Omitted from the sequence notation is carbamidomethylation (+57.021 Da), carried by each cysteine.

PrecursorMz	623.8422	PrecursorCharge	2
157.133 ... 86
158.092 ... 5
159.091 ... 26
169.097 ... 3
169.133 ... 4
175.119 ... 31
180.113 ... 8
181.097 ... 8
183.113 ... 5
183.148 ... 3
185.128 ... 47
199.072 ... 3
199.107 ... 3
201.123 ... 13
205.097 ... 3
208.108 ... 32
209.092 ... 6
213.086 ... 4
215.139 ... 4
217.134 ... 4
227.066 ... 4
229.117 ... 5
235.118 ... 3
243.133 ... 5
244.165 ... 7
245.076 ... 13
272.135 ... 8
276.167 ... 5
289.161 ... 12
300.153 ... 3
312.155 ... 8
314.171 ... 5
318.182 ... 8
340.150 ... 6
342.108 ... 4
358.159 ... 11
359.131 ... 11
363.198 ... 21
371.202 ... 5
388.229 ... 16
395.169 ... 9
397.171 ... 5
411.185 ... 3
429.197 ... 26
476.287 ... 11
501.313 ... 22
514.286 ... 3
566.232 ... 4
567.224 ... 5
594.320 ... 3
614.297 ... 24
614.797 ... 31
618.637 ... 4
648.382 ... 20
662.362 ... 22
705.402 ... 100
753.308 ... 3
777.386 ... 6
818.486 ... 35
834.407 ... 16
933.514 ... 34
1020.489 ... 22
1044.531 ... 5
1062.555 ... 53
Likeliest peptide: AIEDIGFIVNR
Probability correct: 0.99
PTMs: none
Chemical formula: C56H91N15O17
Calculated monoisotopic mass: 1245.6717 Da
Precursor mass error: -1.5 ppm
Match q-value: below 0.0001
From protein: Pseudouridine synthase (SPO2984, Q5LP66)
Location: 199-209
Measured neutral mass: 1245.670 Da
Stretches of unproven order: A1-I2
Ions assigned: {"y6": 705.402, "a2": 157.133, "y9": 1062.555, "b2": 185.128, "y7": 818.486, "y8": 933.514, "y1": 175.119, "b4": 429.197, "y4": 501.313, "y5": 648.382, "y3": 388.229, "internal-ED": 245.076, "internal-DI-CO": 201.123, "y2": 289.161, "internal-IED": 358.159, "y2-NH3": 272.135, "internal-IGF": 318.182, "internal-IED-H2O": 340.150, "b3": 314.171, "y1-NH3": 158.092, "internal-DI": 229.117, "internal-IE": 243.133, "y3-NH3": 371.202, "internal-IE-CO": 215.139, "internal-ED-H2O": 227.066, "internal-GF": 205.097, "b4-H2O": 411.185}

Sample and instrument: Organisms in this study: Alteromonas macleodii and Ruegeria pomeroyi DSS-3. Sample details: strain: DSS-3; material: cells; medium: acetate. Digestion: trypsin. Instrument | Orbitrap Fusion.